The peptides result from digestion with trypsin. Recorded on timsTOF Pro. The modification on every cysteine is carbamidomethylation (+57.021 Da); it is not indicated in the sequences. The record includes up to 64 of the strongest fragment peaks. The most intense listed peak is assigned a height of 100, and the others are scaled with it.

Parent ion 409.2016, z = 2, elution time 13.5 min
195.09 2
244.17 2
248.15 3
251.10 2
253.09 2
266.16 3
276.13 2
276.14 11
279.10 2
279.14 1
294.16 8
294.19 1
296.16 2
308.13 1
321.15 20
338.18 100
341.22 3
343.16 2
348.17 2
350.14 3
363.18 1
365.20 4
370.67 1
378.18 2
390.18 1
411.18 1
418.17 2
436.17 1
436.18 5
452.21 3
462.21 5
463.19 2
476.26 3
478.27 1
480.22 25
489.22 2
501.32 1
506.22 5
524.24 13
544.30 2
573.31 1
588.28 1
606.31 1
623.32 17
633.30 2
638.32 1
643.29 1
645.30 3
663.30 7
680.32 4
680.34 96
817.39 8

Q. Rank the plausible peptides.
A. HGVADYR
Confidence: 0.99

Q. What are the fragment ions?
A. 338.18 (y2), 524.24 (y4), 623.32 (y5), 680.34 (y6), 195.09 (b2), 294.16 (b3), 365.20 (b4), 480.22 (b5), 643.29 (b6), 321.15 (y2-NH3), 436.18 (y3-NH3), 663.30 (y6-NH3), 276.14 (b3-H2O), 462.21 (b5-H2O), 266.16 (a3), 817.39 (precursor), 279.10 (int DY), 343.16 (int GVAD), 350.14 (int ADY)